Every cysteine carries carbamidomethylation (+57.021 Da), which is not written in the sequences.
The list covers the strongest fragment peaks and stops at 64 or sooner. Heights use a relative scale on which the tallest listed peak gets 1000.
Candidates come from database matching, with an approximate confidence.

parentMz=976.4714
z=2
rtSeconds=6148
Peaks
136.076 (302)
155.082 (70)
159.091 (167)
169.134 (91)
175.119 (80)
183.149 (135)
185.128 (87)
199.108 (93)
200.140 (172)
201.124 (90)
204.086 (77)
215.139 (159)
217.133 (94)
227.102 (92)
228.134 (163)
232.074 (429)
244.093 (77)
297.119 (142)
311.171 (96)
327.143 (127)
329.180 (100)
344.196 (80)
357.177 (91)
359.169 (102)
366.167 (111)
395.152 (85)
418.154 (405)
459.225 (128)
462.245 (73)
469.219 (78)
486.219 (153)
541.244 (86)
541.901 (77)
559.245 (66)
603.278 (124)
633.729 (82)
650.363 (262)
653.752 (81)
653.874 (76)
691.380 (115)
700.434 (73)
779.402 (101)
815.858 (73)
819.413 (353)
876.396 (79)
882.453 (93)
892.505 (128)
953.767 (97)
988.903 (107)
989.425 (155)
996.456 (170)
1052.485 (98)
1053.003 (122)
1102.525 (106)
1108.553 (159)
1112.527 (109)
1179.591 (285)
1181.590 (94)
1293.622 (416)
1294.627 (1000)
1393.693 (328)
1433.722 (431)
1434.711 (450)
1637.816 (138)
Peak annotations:
- y1 +R, 175.119
- y5, 650.363
- y6 +E, 779.402
- y9 +SEL, 1108.553
- y10 +A, 1179.591
- y11 +D, 1294.627
- y12 +V, 1393.693
- y14 +PF, 1637.816
- y14(2+), 819.413
- b5, 559.245
- b3-H2O, 297.119
- b4-NH3, 395.152
- b5-H2O, 541.244
- int. LSQ-H2O, 311.171
- int. LSQ, 329.180
- int. PFV, 344.196
- int. NPF, 359.169
- int. PFVD, 459.225
Assignment: EANPFVDASELEFLSQR (99%)
Mods: none
Molecular formula: C86H130N22O30
Calculated monoisotopic mass: 1950.9323 Da
Source protein: Ribosome production factor 2 homolog (GL50803_006835, A8BD66)
Organism: Giardia intestinalis
Residues the ladder does not order: E1-N3, P4-F5, S9-L11, F13-Q16

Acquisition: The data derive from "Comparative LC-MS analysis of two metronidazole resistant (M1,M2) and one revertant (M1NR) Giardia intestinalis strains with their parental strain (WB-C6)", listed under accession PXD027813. The sample under study is from Giardia lamblia ATCC 50803. Conditions of this sample: material: trophozoite cells; medium: TYI-S-33; strain: WB-C6; genotype: parental, metronidazole sensitive. The proteins underwent trypsin digestion. Spectra were recorded on Q Exactive Plus using HCD fragmentation.